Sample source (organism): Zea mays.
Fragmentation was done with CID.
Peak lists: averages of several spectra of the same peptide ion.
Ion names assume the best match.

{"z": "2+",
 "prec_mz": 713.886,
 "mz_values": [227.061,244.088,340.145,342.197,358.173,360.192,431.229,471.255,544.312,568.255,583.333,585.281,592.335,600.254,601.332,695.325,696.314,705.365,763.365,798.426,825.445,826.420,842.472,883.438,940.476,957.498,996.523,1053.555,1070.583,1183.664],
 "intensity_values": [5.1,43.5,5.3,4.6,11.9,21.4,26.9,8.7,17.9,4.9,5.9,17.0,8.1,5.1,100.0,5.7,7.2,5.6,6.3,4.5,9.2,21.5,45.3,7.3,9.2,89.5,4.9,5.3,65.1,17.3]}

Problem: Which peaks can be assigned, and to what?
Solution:
601.33	y7
957.50	y10
1070.58	y11
842.47	y9
244.09	b2
431.23	y5
826.42	b7
360.19	y4
544.31	y6
1183.66	y12
585.28	b5
940.48	y10-NH3
825.45	y9-NH3
592.34	y12^2
883.44	b8
696.31	b6-NH3
583.33	y12-H2O^2
695.33	b6-H2O
705.37	parent-NH3^2
340.15	b3-NH3
1053.56	y11-NH3
227.06	b2-NH3
996.52	b9
568.26	b5-NH3
342.20	int. ILD
798.43	a7

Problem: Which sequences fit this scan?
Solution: DQILDQLGLAGAGR (firm)

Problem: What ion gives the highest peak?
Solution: At m/z 601.332 the ion is y7, which denotes the last 7 residues (GLAGAGR), charge 1+.

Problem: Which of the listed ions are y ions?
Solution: y4, y5, y6, y7, y9, y10, y11 and y12.